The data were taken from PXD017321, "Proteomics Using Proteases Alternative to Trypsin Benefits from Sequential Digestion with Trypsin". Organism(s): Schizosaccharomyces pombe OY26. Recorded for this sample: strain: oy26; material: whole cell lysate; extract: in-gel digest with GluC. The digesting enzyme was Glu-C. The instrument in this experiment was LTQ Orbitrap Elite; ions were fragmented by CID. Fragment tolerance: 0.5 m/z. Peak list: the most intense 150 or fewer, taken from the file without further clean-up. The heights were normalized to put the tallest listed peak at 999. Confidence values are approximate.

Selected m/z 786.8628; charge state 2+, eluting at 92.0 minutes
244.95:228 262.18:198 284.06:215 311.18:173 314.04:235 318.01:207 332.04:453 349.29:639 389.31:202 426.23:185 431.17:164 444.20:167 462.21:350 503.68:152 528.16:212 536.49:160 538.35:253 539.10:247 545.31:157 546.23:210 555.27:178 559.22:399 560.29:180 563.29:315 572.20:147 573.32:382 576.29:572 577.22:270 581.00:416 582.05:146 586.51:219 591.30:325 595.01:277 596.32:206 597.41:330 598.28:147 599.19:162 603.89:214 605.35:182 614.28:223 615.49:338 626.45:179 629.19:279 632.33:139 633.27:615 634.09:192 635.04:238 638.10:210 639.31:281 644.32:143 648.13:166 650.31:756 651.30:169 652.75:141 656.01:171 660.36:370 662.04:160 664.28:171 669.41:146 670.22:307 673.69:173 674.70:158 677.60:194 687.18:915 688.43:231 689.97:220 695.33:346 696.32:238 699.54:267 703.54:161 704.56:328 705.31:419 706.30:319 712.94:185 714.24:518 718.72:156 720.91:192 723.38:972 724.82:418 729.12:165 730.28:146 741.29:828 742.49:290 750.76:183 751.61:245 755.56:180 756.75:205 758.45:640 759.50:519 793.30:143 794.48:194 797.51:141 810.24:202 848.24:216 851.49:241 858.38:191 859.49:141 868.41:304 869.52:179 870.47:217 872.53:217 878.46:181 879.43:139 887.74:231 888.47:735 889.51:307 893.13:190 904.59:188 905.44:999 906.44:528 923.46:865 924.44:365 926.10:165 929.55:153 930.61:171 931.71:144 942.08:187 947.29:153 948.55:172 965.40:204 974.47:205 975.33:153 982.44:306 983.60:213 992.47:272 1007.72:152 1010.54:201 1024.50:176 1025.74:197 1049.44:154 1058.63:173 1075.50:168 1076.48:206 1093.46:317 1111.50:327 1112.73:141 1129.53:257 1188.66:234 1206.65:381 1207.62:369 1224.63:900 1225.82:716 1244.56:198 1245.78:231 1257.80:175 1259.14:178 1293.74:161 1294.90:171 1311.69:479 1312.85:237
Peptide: EAKN(deam)FNAFSTLSNE (75%)
Explained peaks:
* 262.18 = y2
* 311.18 = b3-18
* 349.29 = y3
* 426.23 = b4-18
* 444.20 = b4
* 462.21 = y4
* 545.31 = y5-18
* 546.23 = y5-17
* 563.29 = y5
* 573.32 = b5-18
* 591.30 = b5
* 632.33 = y6-18
* 650.31 = y6
* 651.30 = y6 iso1
* 705.31 = b6
* 797.51 = y7
* 868.41 = y8
* 869.52 = y8 iso1
* 905.44 = b8-18
* 906.44 = b8-18 iso1
* 923.46 = b8
* 924.44 = b8 iso1
* 982.44 = y9
* 983.60 = y9 iso1
* 992.47 = b9-18
* 1010.54 = b9
* 1111.50 = b10
* 1129.53 = y10
* 1206.65 = b11-18
* 1224.63 = b11
* 1225.82 = b11 iso1
* 1244.56 = y11
* 1311.69 = b12
* 1312.85 = b12 iso1